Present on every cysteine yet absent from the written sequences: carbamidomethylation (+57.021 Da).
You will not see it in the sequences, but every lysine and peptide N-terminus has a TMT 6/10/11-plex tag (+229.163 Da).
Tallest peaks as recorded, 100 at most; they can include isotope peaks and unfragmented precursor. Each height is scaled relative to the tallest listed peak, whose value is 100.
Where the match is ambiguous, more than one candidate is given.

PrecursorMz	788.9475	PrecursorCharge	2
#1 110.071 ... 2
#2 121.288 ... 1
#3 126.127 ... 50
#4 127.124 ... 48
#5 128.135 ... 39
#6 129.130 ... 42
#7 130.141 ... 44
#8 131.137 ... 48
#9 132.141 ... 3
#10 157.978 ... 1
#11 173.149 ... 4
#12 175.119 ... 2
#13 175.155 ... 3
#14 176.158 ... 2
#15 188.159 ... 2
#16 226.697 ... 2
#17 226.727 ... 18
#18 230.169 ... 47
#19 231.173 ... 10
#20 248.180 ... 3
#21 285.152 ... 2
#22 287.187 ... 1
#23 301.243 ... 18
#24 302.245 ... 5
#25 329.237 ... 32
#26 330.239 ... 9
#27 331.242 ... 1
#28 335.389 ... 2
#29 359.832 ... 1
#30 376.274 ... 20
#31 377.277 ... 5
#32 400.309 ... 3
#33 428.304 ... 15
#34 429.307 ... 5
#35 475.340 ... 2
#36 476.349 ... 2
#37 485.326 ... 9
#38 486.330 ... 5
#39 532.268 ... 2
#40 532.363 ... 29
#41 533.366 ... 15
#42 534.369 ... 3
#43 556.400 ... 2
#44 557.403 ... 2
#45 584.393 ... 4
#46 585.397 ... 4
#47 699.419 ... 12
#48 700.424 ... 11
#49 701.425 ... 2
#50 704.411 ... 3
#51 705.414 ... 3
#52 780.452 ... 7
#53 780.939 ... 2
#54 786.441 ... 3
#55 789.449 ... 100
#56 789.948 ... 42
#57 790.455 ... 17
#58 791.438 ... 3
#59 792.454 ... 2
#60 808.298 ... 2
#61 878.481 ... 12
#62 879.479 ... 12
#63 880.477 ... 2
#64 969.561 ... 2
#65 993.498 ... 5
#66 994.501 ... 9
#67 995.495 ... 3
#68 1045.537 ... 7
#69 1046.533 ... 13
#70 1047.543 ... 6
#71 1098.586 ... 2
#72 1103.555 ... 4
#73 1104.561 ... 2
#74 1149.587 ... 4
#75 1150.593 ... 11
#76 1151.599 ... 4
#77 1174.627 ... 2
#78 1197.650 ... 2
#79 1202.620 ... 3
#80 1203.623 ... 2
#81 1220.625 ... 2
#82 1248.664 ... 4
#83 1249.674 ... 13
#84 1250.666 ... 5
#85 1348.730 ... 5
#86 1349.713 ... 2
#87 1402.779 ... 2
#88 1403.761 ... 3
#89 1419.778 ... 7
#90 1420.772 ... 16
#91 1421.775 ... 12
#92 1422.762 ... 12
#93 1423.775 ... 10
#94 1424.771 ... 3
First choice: VVGVDSSGDGVK
P(correct): 0.99
Elemental formula: C62[13C]8H119N15[15N]2O23; Mass error: -4.4 ppm; Intensity explained: 61%; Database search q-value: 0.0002
Peaks accounted for:
* 376.274 = y1
* 475.340 = y2
* 532.363 = y3
* 704.411 = y5
* 791.438 = y6
* 878.481 = y7
* 993.498 = y8
* 1149.587 = y10
* 1248.664 = y11
* 329.237 = b1
* 428.304 = b2
* 485.326 = b3
* 584.393 = b4
* 699.419 = b5
* 1045.537 = b9
* 301.243 = a1
* 400.309 = a2
* 556.400 = a4
* 230.169 = intact tag
* 126.127 = reporter ion
* 127.124 = reporter ion
* 128.135 = reporter ion
* 129.130 = reporter ion
* 130.141 = reporter ion
* 131.137 = reporter ion
* 132.141 = reporter ion+i
* 231.173 = intact tag+i
* 302.245 = a1+i
* 330.239 = b1+i
* 331.242 = b1+2i
* 377.277 = y1+i
* 429.307 = b2+i
* 486.330 = b3+i
* 533.366 = y3+i
* 534.369 = y3+2i
* 557.403 = a4+i
* 700.424 = b5+i
* 701.425 = b5+2i
* 792.454 = y6+i
* 879.479 = y7+i
* 880.477 = y7+2i

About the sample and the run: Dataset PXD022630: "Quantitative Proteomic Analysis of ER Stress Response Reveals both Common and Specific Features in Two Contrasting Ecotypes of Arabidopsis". The sample was obtained from Arabidopsis thaliana. The sample: material: whole seedlings. Proteolytic enzyme: trypsin. For these measurements the instrument was Q Exactive and fragmentation was done by HCD.